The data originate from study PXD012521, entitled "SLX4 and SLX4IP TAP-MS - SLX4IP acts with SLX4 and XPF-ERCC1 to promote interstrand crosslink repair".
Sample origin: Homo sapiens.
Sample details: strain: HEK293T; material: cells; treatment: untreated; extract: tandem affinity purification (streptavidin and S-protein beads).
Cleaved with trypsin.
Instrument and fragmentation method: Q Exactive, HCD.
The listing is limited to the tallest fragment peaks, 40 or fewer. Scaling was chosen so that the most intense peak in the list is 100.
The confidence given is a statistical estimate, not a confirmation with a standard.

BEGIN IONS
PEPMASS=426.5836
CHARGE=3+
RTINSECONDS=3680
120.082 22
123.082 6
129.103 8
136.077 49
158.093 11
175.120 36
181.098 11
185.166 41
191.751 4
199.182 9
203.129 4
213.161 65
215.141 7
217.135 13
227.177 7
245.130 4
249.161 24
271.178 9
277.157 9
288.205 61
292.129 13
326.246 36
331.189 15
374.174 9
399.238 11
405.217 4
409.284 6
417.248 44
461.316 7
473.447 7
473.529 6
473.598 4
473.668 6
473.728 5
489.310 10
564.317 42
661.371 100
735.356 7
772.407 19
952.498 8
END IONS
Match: VLLYQPFELR
Match confidence: 0.99
Close rivals: nothing close
Matched intensity: 89%
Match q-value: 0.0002
Neutral mass: 1276.729 Da
What each peak is:
y1 175.120
y2 288.205
y3 417.248
y4 564.317
y5 661.371
y5^2 331.189
y7 952.498
b2 213.161
b3 326.246
b4 489.310
y1-17 158.093
y2-17 271.178
y3-18 399.238
y6-17 772.407
a2 185.166
a4 461.316
int LL-28 199.182
int PF-28 217.135
int LL 227.177
int PF 245.130
int LY-28 249.161
int LY 277.157
int YQ 292.129
int PFE 374.174
int LYQ 405.217
imm F 120.082
imm Y 136.077